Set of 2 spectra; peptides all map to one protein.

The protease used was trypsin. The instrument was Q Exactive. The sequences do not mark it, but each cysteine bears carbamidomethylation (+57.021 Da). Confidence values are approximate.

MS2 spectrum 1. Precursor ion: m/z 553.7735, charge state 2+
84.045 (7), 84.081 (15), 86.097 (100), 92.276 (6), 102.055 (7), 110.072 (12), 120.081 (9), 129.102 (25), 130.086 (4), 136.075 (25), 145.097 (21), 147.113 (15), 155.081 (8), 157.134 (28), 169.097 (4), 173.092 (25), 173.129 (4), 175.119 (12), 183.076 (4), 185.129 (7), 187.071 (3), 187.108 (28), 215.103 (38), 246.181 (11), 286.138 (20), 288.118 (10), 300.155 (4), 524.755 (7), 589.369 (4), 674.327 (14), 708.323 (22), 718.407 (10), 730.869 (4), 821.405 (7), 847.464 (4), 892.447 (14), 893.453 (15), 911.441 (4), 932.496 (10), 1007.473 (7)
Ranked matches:
1. VDALTMDDVK 99%
Annotation: {"147.11": "y1", "246.18": "y2", "708.32": "y6", "821.41": "y7", "892.45": "y8", "1007.47": "y9", "215.10": "b2", "286.14": "b3", "129.10": "y1-18", "130.09": "y1-17", "187.11": "a2", "157.13": "int AL-28", "185.13": "int AL", "187.07": "int DA", "300.16": "int DAL", "84.08": "imm(K-17)", "86.10": "imm(L/I)", "893.45": "y8 iso1"}

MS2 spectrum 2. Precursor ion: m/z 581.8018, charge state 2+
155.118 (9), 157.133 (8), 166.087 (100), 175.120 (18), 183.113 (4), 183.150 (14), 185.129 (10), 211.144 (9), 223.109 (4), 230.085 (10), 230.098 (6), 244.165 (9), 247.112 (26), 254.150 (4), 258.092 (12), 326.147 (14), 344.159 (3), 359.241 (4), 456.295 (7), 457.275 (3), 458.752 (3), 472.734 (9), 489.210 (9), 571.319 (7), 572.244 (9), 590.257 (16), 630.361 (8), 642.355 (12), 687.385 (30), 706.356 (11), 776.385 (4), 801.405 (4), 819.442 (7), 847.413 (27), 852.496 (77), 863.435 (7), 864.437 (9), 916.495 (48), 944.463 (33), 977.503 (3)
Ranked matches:
1. VM(ox)PLAEM(ox)LAR 99%
Annotation: {"175.12": "y1", "359.24": "y3", "706.36": "y6", "819.44": "y7", "916.50": "y8", "458.75": "y8(2+)", "247.11": "b2", "571.32": "y5-64", "642.36": "y6-64", "852.50": "y8-64", "183.11": "b2-64"}
Looks chimeric with: TSHYTPIPCGSSPLAR (3+), giving b3 326.15, y4 456.30, b4 489.21, b5 590.26, y6 630.36, y7 687.39, y8 847.41, y9 944.46

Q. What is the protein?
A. Uncharacterized protein (THAPSDRAFT_36107, B8C8S2, Thalassiosira pseudonana).

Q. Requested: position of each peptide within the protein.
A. VMPLAEMLAR (51-60), VDALTMDDVK (61-70).

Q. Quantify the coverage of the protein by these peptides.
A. 20 of 108 residues, which is 19%.